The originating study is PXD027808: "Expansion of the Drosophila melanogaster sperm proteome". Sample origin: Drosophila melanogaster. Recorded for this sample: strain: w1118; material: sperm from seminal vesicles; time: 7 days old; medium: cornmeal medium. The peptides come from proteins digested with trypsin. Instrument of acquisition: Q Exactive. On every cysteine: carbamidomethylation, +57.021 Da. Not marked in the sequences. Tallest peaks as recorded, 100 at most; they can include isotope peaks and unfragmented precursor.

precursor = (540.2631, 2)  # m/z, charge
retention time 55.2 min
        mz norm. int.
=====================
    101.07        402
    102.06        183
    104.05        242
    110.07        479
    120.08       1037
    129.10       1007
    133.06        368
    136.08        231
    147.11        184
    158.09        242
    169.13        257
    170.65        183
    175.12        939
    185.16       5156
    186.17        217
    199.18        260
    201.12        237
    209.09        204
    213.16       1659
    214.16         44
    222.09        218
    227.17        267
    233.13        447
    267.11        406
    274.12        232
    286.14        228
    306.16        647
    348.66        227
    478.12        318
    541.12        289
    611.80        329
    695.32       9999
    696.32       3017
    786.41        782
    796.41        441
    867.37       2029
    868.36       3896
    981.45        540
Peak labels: 175.12 y1 +R | 306.16 y2 +M | 695.32 y5 +PYE | 867.37 y7 +GD | 213.16 b2 +VL | 158.09 y1-NH3 | 185.16 a2 | 286.14 int(LGD) | 102.06 E immonium | 104.05 M immonium | 136.08 Y immonium | 186.17 a2 isotope | 214.16 b2 isotope | 696.32 y5 isotope
Interpretation: VLGDPYEMR [probable]
Mods: none | Formula: C47H74N12O15S | Monoisotopic mass: 1078.5117 Da | Mass error: -0.1 ppm | Measured neutral mass: 1078.512 Da